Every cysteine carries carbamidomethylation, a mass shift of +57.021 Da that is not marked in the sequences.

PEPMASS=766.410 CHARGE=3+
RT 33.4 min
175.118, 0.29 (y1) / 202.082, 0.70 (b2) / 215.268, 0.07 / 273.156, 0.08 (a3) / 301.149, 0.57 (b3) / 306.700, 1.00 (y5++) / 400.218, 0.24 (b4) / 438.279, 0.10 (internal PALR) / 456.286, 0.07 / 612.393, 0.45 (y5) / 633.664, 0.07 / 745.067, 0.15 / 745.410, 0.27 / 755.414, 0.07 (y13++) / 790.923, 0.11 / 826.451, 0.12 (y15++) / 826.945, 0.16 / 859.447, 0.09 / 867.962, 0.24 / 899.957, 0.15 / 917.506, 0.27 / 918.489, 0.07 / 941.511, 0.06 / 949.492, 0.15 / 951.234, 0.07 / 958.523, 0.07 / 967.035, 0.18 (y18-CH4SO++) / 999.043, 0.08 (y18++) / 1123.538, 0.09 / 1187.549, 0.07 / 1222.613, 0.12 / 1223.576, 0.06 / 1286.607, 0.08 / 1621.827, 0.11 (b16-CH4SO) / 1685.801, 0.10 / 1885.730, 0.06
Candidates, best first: {"SNVVVM(+15.99)AATNRPNSIDPALRR": "fairly high"}
Intensity explained: 60% | Cleavages seen: 7 of 20 | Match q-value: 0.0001 | Measured neutral mass: 2296.208 Da | Stretches of unproven order: S1-N2, V5-M6, T9-D16, P17-R20

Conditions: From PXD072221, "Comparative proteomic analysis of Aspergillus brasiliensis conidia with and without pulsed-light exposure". Species of origin: Aspergillus brasiliensis CBS 101740. Experimental condition: strain: CBS 101740; material: conidia; treatment: untreated control; dose: 0 J/cm2. Digestion enzyme: trypsin. Spectra were acquired on Q Exactive HF.